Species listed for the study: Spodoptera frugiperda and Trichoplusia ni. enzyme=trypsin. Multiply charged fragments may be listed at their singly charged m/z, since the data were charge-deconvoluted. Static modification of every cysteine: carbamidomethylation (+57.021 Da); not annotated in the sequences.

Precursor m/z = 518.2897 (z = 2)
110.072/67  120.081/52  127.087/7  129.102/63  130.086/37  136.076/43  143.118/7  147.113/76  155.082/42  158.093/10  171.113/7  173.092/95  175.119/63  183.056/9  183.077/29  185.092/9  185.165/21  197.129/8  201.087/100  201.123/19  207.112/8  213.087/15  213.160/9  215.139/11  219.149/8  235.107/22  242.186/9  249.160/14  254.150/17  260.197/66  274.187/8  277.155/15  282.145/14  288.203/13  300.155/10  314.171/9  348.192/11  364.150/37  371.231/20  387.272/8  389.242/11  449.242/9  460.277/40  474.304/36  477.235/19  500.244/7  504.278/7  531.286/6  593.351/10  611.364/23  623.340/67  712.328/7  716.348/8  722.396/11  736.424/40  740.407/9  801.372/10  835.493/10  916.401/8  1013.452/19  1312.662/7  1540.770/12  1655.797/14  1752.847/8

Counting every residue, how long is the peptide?
It contains 9 residues.

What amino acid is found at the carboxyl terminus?
Lysine, i.e. K.

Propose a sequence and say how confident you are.
EAVLYAELK, 0.99

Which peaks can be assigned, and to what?
y1-18 = 129.10, y1-17 = 130.09, Y immonium = 136.08, int. AV-28 = 143.12, y1 = 147.11, int. AV = 171.11, a2 = 173.09, b2-18 = 183.08, int. VL-28 = 185.17, b2 = 201.09, int. YA-28 = 207.11, int. VL = 213.16, int. YA = 235.11, y2-18 = 242.19, int. LY-28 = 249.16, y2 = 260.20, int. LY = 277.16, b3-18 = 282.15, b3 = 300.16, int. AEL = 314.17, int. LYA = 348.19, int. YAE = 364.15, y3-18 = 371.23, y3 = 389.24, y4 = 460.28, int. LYAE = 477.24, y5 = 623.34, y6 = 736.42, y7 = 835.49

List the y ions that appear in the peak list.
y1, y2, y3, y4, y5, y6 and y7.

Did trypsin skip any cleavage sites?
None present.

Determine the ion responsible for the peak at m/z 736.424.
The peak at m/z 736.424 is assigned to y6, which represents the last 6 residues (LYAELK), charge 1+.

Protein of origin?
SFRICE_018365 (SFRICE_018365, A0A2H1VWD8, Spodoptera frugiperda), residues 43 to 51; the same sequence is also encoded elsewhere (other genes: 1).